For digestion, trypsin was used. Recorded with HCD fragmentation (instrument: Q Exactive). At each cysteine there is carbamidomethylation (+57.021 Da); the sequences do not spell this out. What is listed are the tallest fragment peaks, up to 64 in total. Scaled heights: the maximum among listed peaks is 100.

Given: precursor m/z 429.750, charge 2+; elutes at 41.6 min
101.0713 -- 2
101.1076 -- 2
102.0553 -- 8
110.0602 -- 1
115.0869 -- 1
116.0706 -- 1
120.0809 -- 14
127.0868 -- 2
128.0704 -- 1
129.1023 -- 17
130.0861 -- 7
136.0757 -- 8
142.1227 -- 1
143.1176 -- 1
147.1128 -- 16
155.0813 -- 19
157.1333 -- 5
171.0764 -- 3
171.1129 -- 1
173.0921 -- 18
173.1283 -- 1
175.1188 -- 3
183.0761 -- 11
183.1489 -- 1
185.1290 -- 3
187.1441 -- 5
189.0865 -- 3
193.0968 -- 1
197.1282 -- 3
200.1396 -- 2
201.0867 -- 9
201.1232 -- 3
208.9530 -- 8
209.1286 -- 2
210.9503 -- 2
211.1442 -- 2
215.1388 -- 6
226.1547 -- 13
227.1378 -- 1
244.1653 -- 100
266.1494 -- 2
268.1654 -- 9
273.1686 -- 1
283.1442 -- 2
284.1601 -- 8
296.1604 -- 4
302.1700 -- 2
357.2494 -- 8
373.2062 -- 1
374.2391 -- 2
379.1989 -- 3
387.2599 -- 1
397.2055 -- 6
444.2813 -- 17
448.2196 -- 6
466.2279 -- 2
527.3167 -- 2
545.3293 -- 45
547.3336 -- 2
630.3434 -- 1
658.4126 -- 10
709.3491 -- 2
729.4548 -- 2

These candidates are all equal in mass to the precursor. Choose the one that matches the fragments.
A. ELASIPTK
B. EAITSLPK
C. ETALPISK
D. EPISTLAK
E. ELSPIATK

Which one? B, EAITSLPK.

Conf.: almost certain, 99%
Fragment annotation:
101.11 imm(K)
102.06 a1
129.10 y1-H2O
130.09 y1-NH3
147.11 y1
157.13 AI-CO internal
171.08 TS-H2O internal
173.09 a2
173.13 SL-CO internal
183.08 b2-H2O
183.15 LP-CO internal
185.13 AI internal
187.14 IT-CO internal
189.09 TS internal
197.13 IT-H2O internal
201.09 b2
201.12 SL internal
211.14 LP internal
215.14 IT internal
226.15 y2-H2O
227.14 y2-NH3
244.17 y2
273.17 y5++
284.16 ITS-H2O internal
296.16 b3-H2O
302.17 ITS internal
357.25 y3
373.21 AITS internal
397.21 b4-H2O
444.28 y4
527.32 y5-H2O
545.33 y5
658.41 y6
729.45 y7